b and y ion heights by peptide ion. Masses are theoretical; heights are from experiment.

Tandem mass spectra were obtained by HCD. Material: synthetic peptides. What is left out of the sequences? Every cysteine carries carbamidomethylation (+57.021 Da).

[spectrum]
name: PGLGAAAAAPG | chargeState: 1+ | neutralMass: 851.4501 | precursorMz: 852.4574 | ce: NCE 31
155.081 (rel. 10) = b2
173.092 (rel. 10) = y2
244.129 (rel. 5) = y3
268.166 (rel. 23) = b3
325.187 (rel. 21) = b4
396.224 (rel. 48) = b5
467.261 (rel. 66) = b6
538.298 (rel. 75) = b7
609.336 (rel. 100) = b8
680.373 (rel. 72) = b9
777.425 (rel. 2) = b10

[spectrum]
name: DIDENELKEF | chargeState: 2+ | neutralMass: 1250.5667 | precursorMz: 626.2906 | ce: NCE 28
166.086 (rel. 100) = y1
229.118 (rel. 56) = b2
295.129 (rel. 9) = y2
344.145 (rel. 26) = b3
423.224 (rel. 41) = y3
473.188 (rel. 7) = b4
536.308 (rel. 21) = y4
587.231 (rel. 3) = b5
665.350 (rel. 10) = y5
716.273 (rel. 20) = b6
779.393 (rel. 22) = y6
829.357 (rel. 8) = b7
908.436 (rel. 14) = y7
1023.463 (rel. 71) = y8
1086.495 (rel. 15) = b9

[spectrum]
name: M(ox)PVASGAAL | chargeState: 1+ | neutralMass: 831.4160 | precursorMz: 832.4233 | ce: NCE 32
132.102 (rel. 2) = y1
203.139 (rel. 9) = y2
245.095 (rel. 71) = b2
344.164 (rel. 100) = b3
415.201 (rel. 73) = b4
418.230 (rel. 5) = y5
489.267 (rel. 11) = y6
502.233 (rel. 25) = b5
559.254 (rel. 15) = b6
630.292 (rel. 41) = b7
685.388 (rel. 13) = y8
701.329 (rel. 22) = b8

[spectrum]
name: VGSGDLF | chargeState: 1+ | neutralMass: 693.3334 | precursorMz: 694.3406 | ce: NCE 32
157.097 (rel. 31) = b2
166.086 (rel. 11) = y1
244.129 (rel. 19) = b3
279.170 (rel. 43) = y2
301.151 (rel. 11) = b4
416.178 (rel. 100) = b5
529.262 (rel. 27) = b6
595.272 (rel. 9) = y6

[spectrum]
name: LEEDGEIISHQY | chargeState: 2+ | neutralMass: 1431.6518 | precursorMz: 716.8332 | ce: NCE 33
182.081 (rel. 7) = y1
243.134 (rel. 100) = b2
310.140 (rel. 22) = y2
372.177 (rel. 10) = b3
447.199 (rel. 57) = y3
487.203 (rel. 6) = b4
534.231 (rel. 73) = y4
544.225 (rel. 12) = b5
647.315 (rel. 43) = y5
673.268 (rel. 9) = b6
760.399 (rel. 25) = y6
786.352 (rel. 3) = b7
889.441 (rel. 5) = y7
899.436 (rel. 2) = b8
946.463 (rel. 20) = y8
1061.490 (rel. 16) = y9
1190.532 (rel. 19) = y10
1319.575 (rel. 5) = y11

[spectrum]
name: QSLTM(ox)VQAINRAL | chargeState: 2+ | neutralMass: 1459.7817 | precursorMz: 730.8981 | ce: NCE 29
132.102 (rel. 3) = y1
203.139 (rel. 3) = y2
216.098 (rel. 20) = b2
329.182 (rel. 17) = b3
359.240 (rel. 13) = y3
430.230 (rel. 6) = b4
473.283 (rel. 53) = y4
516.287 (rel. 4) = y9++
566.811 (rel. 7) = y10++
577.265 (rel. 5) = b5
586.367 (rel. 37) = y5
623.353 (rel. 3) = y11++
629.832 (rel. 4) = b11++
657.404 (rel. 71) = y6
665.351 (rel. 10) = b12++
676.333 (rel. 8) = b6
785.463 (rel. 100) = y7
804.392 (rel. 3) = b7
875.429 (rel. 3) = b8
884.531 (rel. 57) = y8
988.513 (rel. 2) = b9
1031.567 (rel. 29) = y9
1132.614 (rel. 39) = y10
1245.698 (rel. 14) = y11
1332.730 (rel. 6) = y12

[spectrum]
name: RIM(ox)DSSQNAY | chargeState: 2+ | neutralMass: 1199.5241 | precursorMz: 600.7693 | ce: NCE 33
182.081 (rel. 70) = y1
253.118 (rel. 29) = y2
270.192 (rel. 7) = b2
310.147 (rel. 13) = b5++
353.663 (rel. 4) = b6++
367.161 (rel. 2) = y3
417.228 (rel. 17) = b3
417.692 (rel. 5) = b7++
474.714 (rel. 32) = b8++
510.232 (rel. 56) = b9++
532.255 (rel. 26) = b4
619.287 (rel. 44) = b5
706.319 (rel. 51) = b6
834.377 (rel. 100) = b7
948.420 (rel. 59) = b8
1019.457 (rel. 28) = b9

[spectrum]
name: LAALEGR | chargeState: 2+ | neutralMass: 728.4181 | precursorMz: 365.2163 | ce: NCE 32
175.119 (rel. 11) = y1
185.128 (rel. 47) = b2
232.140 (rel. 36) = y2
237.637 (rel. 2) = y4++
256.166 (rel. 9) = b3
361.183 (rel. 22) = y3
474.267 (rel. 27) = y4
545.304 (rel. 100) = y5
616.341 (rel. 72) = y6

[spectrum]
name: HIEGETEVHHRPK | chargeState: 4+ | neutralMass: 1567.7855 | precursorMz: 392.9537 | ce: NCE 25
147.113 (rel. 1) = y1
190.600 (rel. 3) = b3++
244.166 (rel. 8) = y2
251.150 (rel. 36) = b2
258.489 (rel. 3) = y6+++
269.166 (rel. 10) = y4++
334.156 (rel. 2) = b6++
335.186 (rel. 13) = y8+++
337.696 (rel. 25) = y5++
380.193 (rel. 19) = b3
387.230 (rel. 29) = y6++
400.267 (rel. 8) = y3
437.214 (rel. 42) = b4
451.751 (rel. 36) = y7++
474.901 (rel. 3) = b12+++
502.275 (rel. 100) = y8++
537.326 (rel. 22) = y4
566.257 (rel. 15) = b5
566.797 (rel. 3) = y9++
595.307 (rel. 6) = y10++
674.385 (rel. 7) = y5
773.453 (rel. 3) = y6

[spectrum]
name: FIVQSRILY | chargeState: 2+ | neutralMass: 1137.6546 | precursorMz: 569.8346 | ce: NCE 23
182.081 (rel. 20) = y1
261.160 (rel. 58) = b2
295.165 (rel. 14) = y2
360.228 (rel. 13) = b3
366.214 (rel. 6) = b6++
408.249 (rel. 2) = y3
422.756 (rel. 18) = b7++
439.758 (rel. 32) = y7++
479.298 (rel. 30) = b8++
488.287 (rel. 5) = b4
496.300 (rel. 2) = y8++
564.350 (rel. 5) = y4
575.319 (rel. 2) = b5
651.382 (rel. 24) = y5
731.420 (rel. 10) = b6
779.441 (rel. 43) = y6
844.504 (rel. 35) = b7
878.509 (rel. 100) = y7
957.588 (rel. 23) = b8
991.594 (rel. 4) = y8

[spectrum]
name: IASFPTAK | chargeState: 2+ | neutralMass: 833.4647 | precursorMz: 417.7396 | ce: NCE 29
147.113 (rel. 4) = y1
185.128 (rel. 41) = b2
218.150 (rel. 11) = y2
272.160 (rel. 4) = b3
319.198 (rel. 5) = y3
416.250 (rel. 100) = y4
563.319 (rel. 16) = y5
650.351 (rel. 98) = y6
721.388 (rel. 91) = y7

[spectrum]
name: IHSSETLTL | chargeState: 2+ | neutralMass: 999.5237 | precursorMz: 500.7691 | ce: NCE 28
132.102 (rel. 72) = y1
233.150 (rel. 100) = y2
251.150 (rel. 24) = b2
328.156 (rel. 3) = b6++
338.182 (rel. 6) = b3
346.234 (rel. 1) = y3
384.698 (rel. 3) = b7++
425.214 (rel. 2) = b4
435.222 (rel. 44) = b8++
444.227 (rel. 4) = y8++
554.257 (rel. 12) = b5
655.305 (rel. 64) = b6
750.388 (rel. 46) = y7
768.389 (rel. 74) = b7
869.436 (rel. 30) = b8
887.447 (rel. 3) = y8

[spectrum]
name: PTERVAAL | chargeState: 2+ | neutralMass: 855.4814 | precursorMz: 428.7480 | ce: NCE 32
132.102 (rel. 18) = y1
199.108 (rel. 4) = b2
203.139 (rel. 8) = y2
242.629 (rel. 6) = b4++
292.164 (rel. 6) = b5++
327.682 (rel. 18) = b6++
363.201 (rel. 6) = b7++
484.251 (rel. 7) = b4
529.346 (rel. 7) = y5
583.320 (rel. 6) = b5
654.357 (rel. 18) = b6
658.388 (rel. 29) = y6
725.394 (rel. 18) = b7
759.436 (rel. 100) = y7